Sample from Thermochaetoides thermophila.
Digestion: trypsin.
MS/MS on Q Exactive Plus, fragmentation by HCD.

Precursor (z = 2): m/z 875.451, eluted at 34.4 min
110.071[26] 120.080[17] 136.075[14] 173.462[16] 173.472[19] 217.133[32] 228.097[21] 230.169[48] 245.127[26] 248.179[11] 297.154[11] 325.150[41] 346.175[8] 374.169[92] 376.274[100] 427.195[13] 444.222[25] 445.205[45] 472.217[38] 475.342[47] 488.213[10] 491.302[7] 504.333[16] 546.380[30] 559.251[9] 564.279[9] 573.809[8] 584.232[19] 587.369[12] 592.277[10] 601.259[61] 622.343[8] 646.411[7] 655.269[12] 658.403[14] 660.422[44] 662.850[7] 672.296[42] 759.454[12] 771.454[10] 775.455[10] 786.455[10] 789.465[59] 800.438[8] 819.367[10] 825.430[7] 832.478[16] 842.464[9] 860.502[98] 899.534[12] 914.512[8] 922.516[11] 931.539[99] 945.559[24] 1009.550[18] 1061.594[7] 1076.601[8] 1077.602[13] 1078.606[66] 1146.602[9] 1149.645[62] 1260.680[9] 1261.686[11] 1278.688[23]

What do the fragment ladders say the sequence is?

Precursor (2+) at m/z 875.451: neutral mass 1748.887 Da.

In the y series, reading runs from the C-terminus and begins at water plus a proton (19.018):
y1 376.274: +357.256 = K(+229.16)
y2 475.342: +99.068 = V
y3 546.380: +71.038 = A
y4 660.422: +114.042 = N
y5 789.465: +129.043 = E
y6 860.502: +71.037 = A
y7 931.539: +71.037 = A
y8 1078.606: +147.067 = F
y9 1149.645: +71.039 = A
y10 1278.688: +129.043 = E
From the last y ion to the intact peptide (MH+): 471.21 = unidentified residues

b series (read from the N-terminus; start 1.007, a proton):
b? 228.097: +227.090 = unidentified residues
b? 325.150: +97.053 = P
b? 472.217: +147.067 = F
b? 601.259: +129.042 = E
b? 672.296: +71.037 = A
b? 819.367: +147.071 = F

From these steps alone: <227.090>PFEAFAAENAVK(tmt).

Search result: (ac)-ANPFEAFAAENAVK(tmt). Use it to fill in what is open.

- (ac)-AN: calculated 227.091, observed 227.090
Calculated mass 1748.894 Da; observed 1748.887 Da.

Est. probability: 99%
Interpreted peaks: 376.27 y1; 475.34 y2; 546.38 y3; 660.42 y4; 789.47 y5; 860.50 y6; 931.54 y7; 1078.61 y8; 1149.65 y9; 1278.69 y10; 228.10 b2; 325.15 b3; 472.22 b4; 601.26 b5; 672.30 b6; 819.37 b7; 771.45 y5-H2O; 914.51 y7-NH3; 1260.68 y10-H2O; 584.23 b5-NH3; 655.27 b6-NH3; 297.15 a3; 444.22 a4; 217.13 internal PF-CO; 245.13 internal PF; 374.17 internal PFE; 445.21 internal PFEA; 488.21 internal NPFE; 592.28 internal PFEAF; 120.08 F immonium; 230.17 whole tag; 1261.69 y10-H2O M+1